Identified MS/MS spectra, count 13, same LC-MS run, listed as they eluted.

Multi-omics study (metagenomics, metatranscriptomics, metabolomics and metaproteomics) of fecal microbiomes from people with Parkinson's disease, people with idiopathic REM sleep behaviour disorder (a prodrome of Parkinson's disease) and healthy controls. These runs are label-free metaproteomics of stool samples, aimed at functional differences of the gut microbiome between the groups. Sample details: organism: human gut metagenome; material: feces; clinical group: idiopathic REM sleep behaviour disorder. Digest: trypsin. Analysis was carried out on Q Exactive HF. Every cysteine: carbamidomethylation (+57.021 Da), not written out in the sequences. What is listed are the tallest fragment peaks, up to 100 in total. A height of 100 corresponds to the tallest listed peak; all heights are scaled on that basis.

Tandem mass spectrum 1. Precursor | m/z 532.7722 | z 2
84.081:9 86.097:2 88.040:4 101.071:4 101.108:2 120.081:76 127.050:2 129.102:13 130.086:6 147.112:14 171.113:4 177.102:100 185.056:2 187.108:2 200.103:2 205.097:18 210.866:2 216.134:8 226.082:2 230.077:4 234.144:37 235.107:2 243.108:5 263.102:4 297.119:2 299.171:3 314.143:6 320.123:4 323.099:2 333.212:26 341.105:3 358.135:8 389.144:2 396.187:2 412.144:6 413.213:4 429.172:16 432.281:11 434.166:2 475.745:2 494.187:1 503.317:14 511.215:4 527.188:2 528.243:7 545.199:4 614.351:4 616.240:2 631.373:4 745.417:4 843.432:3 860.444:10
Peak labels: 147.112 [y1], 234.144 [y2], 333.212 [y3], 432.281 [y4], 503.317 [y5], 631.373 [y6], 745.417 [y7], 860.444 [y8], 205.097 [b2], 320.123 [b3], 434.166 [b4], 129.102 [y1-H2O], 130.086 [y1-NH3], 216.134 [y2-H2O], 614.351 [y6-NH3], 545.199 [b5-NH3], 616.240 [b6-NH3], 177.102 [a2], 171.113 [internal-AV], 187.108 [internal-VS], 200.103 [internal-QA], 230.077 [internal-DN], 235.107 [internal-FD-CO], 243.108 [internal-NQ], 263.102 [internal-FD], 299.171 [internal-QAV], 314.143 [internal-NQA], 358.135 [internal-DNQ], 413.213 [internal-NQAV], 429.172 [internal-DNQA], 84.081 [K-NH3 immonium], 88.040 [D immonium], 101.071 [Q immonium], 101.108 [K immonium], 120.081 [F immonium]
Possible peptides: {"GFDNQAVVSK": "firm"}

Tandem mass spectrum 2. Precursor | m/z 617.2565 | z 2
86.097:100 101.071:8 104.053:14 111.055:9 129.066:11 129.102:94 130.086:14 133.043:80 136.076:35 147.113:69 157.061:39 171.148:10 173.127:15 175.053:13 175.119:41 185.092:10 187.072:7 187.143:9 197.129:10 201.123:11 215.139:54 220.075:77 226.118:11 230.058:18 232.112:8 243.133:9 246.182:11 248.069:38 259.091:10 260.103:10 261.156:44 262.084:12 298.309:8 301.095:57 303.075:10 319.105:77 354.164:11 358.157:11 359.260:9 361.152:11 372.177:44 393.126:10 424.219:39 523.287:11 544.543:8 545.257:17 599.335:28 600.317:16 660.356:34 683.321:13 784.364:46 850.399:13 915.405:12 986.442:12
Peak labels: 147.113 [y1], 261.156 [y2], 424.219 [y3], 523.287 [y4], 683.321 [y5], 784.364 [y6], 915.405 [y7], 986.442 [y8], 248.069 [b2], 319.105 [b3], 129.102 [y1-H2O], 130.086 [y1-NH3], 230.058 [b2-H2O], 301.095 [b3-H2O], 133.043 [a1], 220.075 [a2], 262.084 [internal-TC], 361.152 [internal-TCV], 393.126 [internal-MTC], 104.053 [M immonium], 136.076 [Y immonium]
Possible peptides: {"CSAMTCVYNK": "firm"}

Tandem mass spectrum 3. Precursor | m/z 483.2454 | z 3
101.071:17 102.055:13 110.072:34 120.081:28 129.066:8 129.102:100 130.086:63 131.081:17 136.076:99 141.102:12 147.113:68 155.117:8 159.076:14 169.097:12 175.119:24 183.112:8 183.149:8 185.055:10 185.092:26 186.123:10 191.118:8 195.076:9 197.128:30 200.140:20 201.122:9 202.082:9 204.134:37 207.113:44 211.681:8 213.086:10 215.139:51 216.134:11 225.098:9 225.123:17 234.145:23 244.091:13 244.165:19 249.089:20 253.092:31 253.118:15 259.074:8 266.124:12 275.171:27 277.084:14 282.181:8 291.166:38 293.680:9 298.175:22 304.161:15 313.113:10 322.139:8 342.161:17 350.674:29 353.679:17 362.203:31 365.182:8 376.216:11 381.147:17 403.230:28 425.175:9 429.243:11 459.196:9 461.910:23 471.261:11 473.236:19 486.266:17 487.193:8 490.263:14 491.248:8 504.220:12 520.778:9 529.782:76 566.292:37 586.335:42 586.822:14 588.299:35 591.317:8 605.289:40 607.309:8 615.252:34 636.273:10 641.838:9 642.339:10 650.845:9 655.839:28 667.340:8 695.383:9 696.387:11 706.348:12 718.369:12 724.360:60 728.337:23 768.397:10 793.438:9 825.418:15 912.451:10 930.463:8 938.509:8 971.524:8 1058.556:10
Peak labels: 147.113 [y1], 234.145 [y2], 291.166 [y3], 491.248 [y5], 588.299 [y6], 429.243 [y8²⁺], 971.524 [y9], 486.266 [y9²⁺], 1058.556 [y10], 529.782 [y10²⁺], 650.845 [y12²⁺], 277.084 [b2], 129.102 [y1-H2O], 130.086 [y1-NH3], 216.134 [y2-H2O], 473.236 [y5-H2O], 520.778 [y10-H2O²⁺], 641.838 [y12-H2O²⁺], 642.339 [y12-NH3²⁺], 213.086 [b2-CH4SO], 259.074 [b2-H2O], 249.089 [a2], 461.910 [precursor-CH4SO³⁺], 724.360 [precursor²⁺], 102.055 [E immonium]
Possible peptides: {"M[Oxidation]ELSNLRPAEGSK": "firm"}

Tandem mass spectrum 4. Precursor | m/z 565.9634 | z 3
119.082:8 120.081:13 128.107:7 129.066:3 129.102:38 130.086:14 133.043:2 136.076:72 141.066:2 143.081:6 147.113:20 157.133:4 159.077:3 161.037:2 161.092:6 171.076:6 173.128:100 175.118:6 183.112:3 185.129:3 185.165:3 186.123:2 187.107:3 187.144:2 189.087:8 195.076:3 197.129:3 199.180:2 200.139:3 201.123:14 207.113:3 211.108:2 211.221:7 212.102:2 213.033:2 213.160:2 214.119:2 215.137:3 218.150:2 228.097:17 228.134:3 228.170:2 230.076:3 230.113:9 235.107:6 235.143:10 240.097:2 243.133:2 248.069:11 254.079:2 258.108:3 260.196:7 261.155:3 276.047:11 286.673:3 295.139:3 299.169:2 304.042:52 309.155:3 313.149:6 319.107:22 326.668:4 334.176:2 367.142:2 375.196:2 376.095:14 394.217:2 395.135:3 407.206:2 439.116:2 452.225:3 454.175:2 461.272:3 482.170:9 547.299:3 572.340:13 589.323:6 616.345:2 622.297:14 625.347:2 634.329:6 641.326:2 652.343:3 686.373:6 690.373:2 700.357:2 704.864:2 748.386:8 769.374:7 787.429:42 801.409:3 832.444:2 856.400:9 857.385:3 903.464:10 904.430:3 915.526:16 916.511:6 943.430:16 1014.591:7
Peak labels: 147.113 [y1], 260.196 [y2], 461.272 [y5], 589.323 [y6], 690.373 [y7], 787.429 [y8], 394.217 [y8²⁺], 915.526 [y9], 1014.591 [y10], 704.864 [y13²⁺], 748.386 [y14²⁺], 201.123 [b2], 129.102 [y1-H2O], 130.086 [y1-NH3], 616.345 [y12-NH3²⁺], 183.112 [b2-H2O], 173.128 [a2], 228.134 [internal-GGI], 319.107 [internal-SCA], 334.176 [internal-AYV], 395.135 [internal-CAY], 482.170 [internal-SCAY], 133.043 [C(cam) immonium], 136.076 [Y immonium]
Possible peptides: {"TVSCAYVKPTQSGGIK": "firm"}

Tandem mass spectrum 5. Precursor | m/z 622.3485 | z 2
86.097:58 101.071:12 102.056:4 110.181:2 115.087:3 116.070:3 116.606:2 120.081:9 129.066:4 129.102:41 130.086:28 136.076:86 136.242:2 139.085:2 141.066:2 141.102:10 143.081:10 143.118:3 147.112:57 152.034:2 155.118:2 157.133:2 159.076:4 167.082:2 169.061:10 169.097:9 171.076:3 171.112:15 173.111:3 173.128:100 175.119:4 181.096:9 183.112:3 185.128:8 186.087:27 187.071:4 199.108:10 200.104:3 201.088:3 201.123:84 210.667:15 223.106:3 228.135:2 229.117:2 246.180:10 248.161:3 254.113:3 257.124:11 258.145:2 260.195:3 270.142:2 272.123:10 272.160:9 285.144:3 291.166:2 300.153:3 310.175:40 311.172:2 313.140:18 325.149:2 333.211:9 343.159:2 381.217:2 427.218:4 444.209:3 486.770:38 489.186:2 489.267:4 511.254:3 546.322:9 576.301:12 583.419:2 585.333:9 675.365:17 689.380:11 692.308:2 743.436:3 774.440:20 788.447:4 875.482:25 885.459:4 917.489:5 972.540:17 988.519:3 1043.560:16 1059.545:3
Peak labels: 147.112 [y1], 246.180 [y2], 333.211 [y3], 546.322 [y5], 675.365 [y6], 774.440 [y7], 875.482 [y8], 972.540 [y9], 486.770 [y9²⁺], 1043.560 [y10], 201.123 [b2], 272.160 [b3], 129.102 [y1-H2O], 130.086 [y1-NH3], 183.112 [b2-H2O], 173.128 [a2], 141.102 [internal-AP-CO], 143.118 [internal-VA-CO], 169.097 [internal-AP], 171.112 [internal-VA], 181.096 [internal-PT-H2O], 199.108 [internal-PT], 229.117 [internal-VE], 270.142 [internal-APT], 325.149 [internal-VEN-H2O], 343.159 [internal-VEN], 427.218 [internal-PTVE], 444.209 [internal-TVEN], 102.056 [E immonium]
Possible peptides: {"TVAPTVENVSVK": "firm"}

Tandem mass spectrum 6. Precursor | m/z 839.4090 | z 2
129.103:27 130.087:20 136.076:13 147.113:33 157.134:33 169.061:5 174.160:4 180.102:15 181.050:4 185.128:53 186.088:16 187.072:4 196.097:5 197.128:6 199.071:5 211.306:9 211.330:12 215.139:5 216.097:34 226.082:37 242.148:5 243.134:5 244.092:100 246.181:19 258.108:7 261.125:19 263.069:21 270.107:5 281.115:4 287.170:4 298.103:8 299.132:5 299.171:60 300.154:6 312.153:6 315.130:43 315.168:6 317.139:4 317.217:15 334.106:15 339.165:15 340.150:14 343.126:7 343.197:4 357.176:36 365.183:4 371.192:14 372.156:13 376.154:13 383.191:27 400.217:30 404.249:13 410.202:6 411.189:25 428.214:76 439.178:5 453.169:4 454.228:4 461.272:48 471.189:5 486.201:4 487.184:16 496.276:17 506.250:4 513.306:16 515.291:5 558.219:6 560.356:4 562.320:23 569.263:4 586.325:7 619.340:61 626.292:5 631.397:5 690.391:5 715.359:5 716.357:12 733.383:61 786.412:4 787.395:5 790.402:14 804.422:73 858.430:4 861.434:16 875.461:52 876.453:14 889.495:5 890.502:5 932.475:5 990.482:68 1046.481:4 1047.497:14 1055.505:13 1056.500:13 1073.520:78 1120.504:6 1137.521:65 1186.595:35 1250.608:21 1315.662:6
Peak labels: 147.113 [y1], 246.181 [y2], 317.217 [y3], 404.249 [y4], 461.272 [y5], 562.320 [y6], 619.340 [y7], 733.383 [y8], 804.422 [y9], 875.461 [y10], 990.482 [y11], 1137.521 [y12], 569.263 [y12²⁺], 1250.608 [y13], 185.128 [b2], 299.171 [b3], 428.214 [b4], 129.103 [y1-H2O], 130.087 [y1-NH3], 716.357 [y8-NH3], 786.412 [y9-H2O], 787.395 [y9-NH3], 858.430 [y10-NH3], 1073.520 [y12-CH4SO], 410.202 [b4-H2O], 411.189 [b4-NH3], 157.134 [a2], 400.217 [a4], 186.088 [internal-AN], 187.072 [internal-DA], 215.139 [internal-EI-CO], 216.097 [internal-GTG], 226.082 [internal-NE-H2O], 243.134 [internal-EI], 244.092 [internal-NE], 258.108 [internal-DAA], 261.125 [internal-IM[Oxidation]], 263.069 [internal-M[Oxidation]D], 315.130 [internal-ANE], 315.168 [internal-GSAV], 334.106 [internal-M[Oxidation]DA], 339.165 [internal-NEI-H2O], 357.176 [internal-NEI], 376.154 [internal-IM[Oxidation]D]
Possible peptides: {"LANEIM[Oxidation]DAANGTGSAVK": "firm"}

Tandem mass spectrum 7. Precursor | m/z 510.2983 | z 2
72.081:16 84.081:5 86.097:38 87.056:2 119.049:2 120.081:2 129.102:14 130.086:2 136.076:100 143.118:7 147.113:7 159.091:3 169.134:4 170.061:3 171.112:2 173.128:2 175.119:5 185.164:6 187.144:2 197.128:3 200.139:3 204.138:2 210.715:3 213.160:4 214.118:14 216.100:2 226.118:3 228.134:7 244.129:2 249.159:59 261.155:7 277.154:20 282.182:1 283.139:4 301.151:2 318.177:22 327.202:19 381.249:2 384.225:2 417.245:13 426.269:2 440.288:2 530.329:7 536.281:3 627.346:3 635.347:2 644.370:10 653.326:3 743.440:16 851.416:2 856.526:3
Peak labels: 147.113 [y1], 261.155 [y2], 318.177 [y3], 417.245 [y4], 530.329 [y5], 644.370 [y6], 743.440 [y7], 856.526 [y8], 277.154 [b2], 129.102 [y1-H2O], 130.086 [y1-NH3], 244.129 [y2-NH3], 301.151 [y3-NH3], 627.346 [y6-NH3], 249.159 [a2], 185.164 [internal-LV-CO], 200.139 [internal-NL-CO], 213.160 [internal-LV], 214.118 [internal-VN], 228.134 [internal-NL], 327.202 [internal-LVN], 384.225 [internal-NLVG], 426.269 [internal-VNLV], 440.288 [internal-LVNL], 72.081 [V immonium], 84.081 [K-NH3 immonium], 86.097 [L/I immonium], 87.056 [N immonium], 136.076 [Y immonium]
Possible peptides: {"YLVNLVGNK": "firm"}

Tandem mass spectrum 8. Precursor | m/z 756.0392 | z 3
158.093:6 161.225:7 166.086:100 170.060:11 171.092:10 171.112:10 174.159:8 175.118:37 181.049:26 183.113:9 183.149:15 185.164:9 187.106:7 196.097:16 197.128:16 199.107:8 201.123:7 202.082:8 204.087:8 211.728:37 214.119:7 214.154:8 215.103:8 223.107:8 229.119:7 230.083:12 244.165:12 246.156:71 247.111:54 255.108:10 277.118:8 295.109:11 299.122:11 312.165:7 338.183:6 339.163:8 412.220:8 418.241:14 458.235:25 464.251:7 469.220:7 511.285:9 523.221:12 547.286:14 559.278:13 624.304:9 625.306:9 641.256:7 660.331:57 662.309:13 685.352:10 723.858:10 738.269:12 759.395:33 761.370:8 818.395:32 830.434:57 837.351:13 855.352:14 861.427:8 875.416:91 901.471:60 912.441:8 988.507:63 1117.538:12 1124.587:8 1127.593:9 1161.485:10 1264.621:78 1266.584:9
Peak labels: 175.118 [y1], 246.156 [y2], 458.235 [y4], 559.278 [y5], 660.331 [y6], 759.395 [y7], 830.434 [y8], 901.471 [y9], 215.103 [b2], 855.352 [b8], 158.093 [y1-NH3], 738.269 [b7-H2O], 837.351 [b8-H2O], 187.106 [a2], 412.220 [internal-PISN], 511.285 [internal-PISNV]
Possible peptides: {"VDSYGSM[Oxidation]VPISNVAAVTTPDAR": "firm"}

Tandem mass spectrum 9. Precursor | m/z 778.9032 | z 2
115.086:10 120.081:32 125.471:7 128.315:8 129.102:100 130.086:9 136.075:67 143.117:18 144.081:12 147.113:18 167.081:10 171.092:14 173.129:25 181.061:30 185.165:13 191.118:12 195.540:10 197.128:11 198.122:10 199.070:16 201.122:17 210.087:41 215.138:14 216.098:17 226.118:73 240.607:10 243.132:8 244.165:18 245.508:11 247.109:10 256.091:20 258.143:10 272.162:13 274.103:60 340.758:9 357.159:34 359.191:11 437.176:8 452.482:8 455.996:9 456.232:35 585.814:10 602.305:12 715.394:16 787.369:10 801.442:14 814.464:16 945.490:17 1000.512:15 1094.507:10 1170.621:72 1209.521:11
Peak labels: 147.113 [y1], 244.165 [y2], 602.305 [y5], 715.394 [y6], 814.464 [y7], 945.490 [y8], 1170.621 [y10], 585.814 [y10²⁺], 274.103 [b3], 129.102 [y1-H2O], 130.086 [y1-NH3], 199.070 [b2-H2O], 256.091 [b3-H2O], 258.143 [internal-SGL], 357.159 [internal-PQM]
Possible peptides: {"ESGLPQMVIEQTPK": "firm"}

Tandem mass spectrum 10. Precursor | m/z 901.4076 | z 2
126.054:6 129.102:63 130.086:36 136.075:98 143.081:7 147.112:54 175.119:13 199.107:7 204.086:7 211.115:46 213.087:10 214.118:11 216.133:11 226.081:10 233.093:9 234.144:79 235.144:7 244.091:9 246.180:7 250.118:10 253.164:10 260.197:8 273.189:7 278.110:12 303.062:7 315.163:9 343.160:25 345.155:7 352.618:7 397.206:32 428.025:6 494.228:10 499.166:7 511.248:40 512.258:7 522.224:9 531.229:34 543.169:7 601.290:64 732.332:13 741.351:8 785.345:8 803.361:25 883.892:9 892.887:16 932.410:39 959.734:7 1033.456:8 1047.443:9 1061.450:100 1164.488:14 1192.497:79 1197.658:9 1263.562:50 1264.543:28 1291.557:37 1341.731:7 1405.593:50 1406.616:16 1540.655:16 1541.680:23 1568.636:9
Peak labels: 147.112 [y1], 234.144 [y2], 397.206 [y3], 511.248 [y4], 741.351 [y6], 601.290 [b5], 732.332 [b6], 803.361 [b7], 932.410 [b8], 1061.450 [b9], 531.229 [b9²⁺], 1192.497 [b10], 1291.557 [b11], 1405.593 [b12], 129.102 [y1-H2O], 130.086 [y1-NH3], 216.133 [y2-H2O], 253.164 [b2-NH3], 522.224 [b9-H2O²⁺], 1033.456 [a9], 1164.488 [a10], 1263.562 [a11], 892.887 [precursor-NH3²⁺], 214.118 [internal-VN], 250.118 [internal-NY-CO], 278.110 [internal-NY], 345.155 [internal-MVN], 136.075 [Y immonium]
Possible peptides: {"IRDTDMAEEMVNYSK": "firm"}

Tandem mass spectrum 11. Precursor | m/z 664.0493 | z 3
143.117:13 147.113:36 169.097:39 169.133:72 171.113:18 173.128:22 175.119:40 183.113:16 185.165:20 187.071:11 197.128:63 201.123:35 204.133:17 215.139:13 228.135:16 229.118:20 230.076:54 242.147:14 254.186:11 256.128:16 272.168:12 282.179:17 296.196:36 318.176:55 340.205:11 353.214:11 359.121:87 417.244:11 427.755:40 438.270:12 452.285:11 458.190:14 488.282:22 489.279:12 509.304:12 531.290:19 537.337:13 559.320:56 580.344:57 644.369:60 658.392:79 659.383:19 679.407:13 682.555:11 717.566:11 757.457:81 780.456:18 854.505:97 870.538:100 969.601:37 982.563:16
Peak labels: 147.113 [y1], 204.133 [y2], 318.176 [y3], 417.244 [y4], 488.282 [y5], 559.320 [y6], 658.392 [y7], 757.457 [y8], 854.505 [y9], 427.755 [y9²⁺], 982.563 [y11], 201.123 [b2], 780.456 [b9], 183.113 [b2-H2O], 173.128 [a2], 228.135 [internal-AVG], 242.147 [internal-VAA], 256.128 [internal-SPA], 282.179 [internal-PAI], 296.196 [internal-PVV], 438.270 [internal-PVVAA], 452.285 [internal-PAIAV], 509.304 [internal-PAIAVG], 537.337 [internal-PVVAAV]
Possible peptides: {"LSPAIAVGAVEGAPVVAAVNGK": "firm"}

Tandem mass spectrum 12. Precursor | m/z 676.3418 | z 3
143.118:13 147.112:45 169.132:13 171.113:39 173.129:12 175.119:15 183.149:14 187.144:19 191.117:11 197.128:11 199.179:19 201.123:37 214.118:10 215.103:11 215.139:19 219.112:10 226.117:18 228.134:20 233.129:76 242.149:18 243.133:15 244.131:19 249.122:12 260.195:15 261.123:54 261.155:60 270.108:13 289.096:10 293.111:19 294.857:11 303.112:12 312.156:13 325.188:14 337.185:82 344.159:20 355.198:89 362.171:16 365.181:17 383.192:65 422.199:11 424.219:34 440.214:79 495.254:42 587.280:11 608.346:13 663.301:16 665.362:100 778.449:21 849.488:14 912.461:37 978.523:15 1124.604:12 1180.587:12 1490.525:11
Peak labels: 147.112 [y1], 261.155 [y2], 424.219 [y3], 495.254 [y4], 608.346 [y5], 665.362 [y6], 778.449 [y7], 849.488 [y8], 978.523 [y9], 270.108 [b3], 383.192 [b4], 440.214 [b5], 587.280 [b6], 244.131 [y2-NH3], 365.181 [b4-H2O], 422.199 [b5-H2O], 355.198 [a4], 242.149 [internal-AIG], 344.159 [internal-PYT-H2O], 362.171 [internal-PYT], 663.301 [internal-PYTTEA]
Possible peptides: {"[Gln->pyro-Glu]-QGTIGFPYTTEAIGLAYNK": "firm"}

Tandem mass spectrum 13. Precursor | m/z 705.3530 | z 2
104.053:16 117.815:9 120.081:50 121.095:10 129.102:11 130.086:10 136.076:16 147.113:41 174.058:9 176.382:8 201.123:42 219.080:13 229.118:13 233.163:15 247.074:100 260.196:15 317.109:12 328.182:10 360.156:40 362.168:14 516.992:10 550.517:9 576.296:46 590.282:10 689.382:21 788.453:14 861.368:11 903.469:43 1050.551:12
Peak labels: 147.113 [y1], 260.196 [y2], 576.296 [y5], 689.382 [y6], 788.453 [y7], 903.469 [y8], 1050.551 [y9], 247.074 [b2], 360.156 [b3], 129.102 [y1-H2O], 130.086 [y1-NH3], 219.080 [a2], 201.123 [internal-IS], 229.118 [internal-DL], 317.109 [internal-SND], 362.168 [internal-FDV], 104.053 [M immonium], 120.081 [F immonium]
Possible peptides: {"MDLFDVISNDIK": "firm"}